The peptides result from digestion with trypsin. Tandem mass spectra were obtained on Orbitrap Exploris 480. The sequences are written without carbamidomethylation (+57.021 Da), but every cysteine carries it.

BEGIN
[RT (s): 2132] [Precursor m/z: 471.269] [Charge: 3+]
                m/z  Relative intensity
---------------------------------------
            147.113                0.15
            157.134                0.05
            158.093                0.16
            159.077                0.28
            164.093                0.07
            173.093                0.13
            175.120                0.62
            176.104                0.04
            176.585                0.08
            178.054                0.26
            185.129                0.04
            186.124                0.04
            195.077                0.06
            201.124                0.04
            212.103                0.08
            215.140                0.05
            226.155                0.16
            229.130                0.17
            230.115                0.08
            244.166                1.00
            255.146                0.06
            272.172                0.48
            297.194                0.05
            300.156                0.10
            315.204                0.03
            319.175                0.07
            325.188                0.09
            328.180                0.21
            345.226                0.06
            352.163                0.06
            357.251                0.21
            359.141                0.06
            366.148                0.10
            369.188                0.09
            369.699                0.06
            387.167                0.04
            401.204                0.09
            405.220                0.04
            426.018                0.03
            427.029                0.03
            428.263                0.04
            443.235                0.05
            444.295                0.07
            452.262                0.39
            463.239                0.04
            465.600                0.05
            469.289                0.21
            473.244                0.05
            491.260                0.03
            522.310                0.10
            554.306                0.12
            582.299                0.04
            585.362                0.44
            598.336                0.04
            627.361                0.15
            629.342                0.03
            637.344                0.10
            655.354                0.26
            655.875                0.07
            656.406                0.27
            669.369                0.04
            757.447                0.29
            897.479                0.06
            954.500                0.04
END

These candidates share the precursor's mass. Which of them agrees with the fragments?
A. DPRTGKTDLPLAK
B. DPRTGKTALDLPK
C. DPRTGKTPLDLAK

Which one? B, DPRTGKTALDLPK. Totals of matched b and y ions: 7 for A, 10 for B and 7 for C.

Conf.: firm, 99%
Annotated peaks: 147.113 [y1+], 244.166 [y2+], 357.251 [y3+], 585.362 [y5+], 656.406 [y6+], 757.447 [y7+], 522.310 [y10++], 369.188 [b3+], 655.354 [b6+], 328.180 [b6++], 226.155 [y2-H2O+], 195.077 [b2-H2O+], 352.163 [b3-NH3+], 176.585 [b3-NH3++], 637.344 [b6-H2O+], 319.175 [b6-H2O++], 369.699 [b7-H2O++], 405.220 [b8-H2O++], 627.361 [a6+], 157.134 [internal AL-CO], 159.077 [internal TG], 173.093 [internal TA], 185.129 [internal AL], 186.124 [internal GK], 300.156 [internal ALD], 401.204 [internal TALD]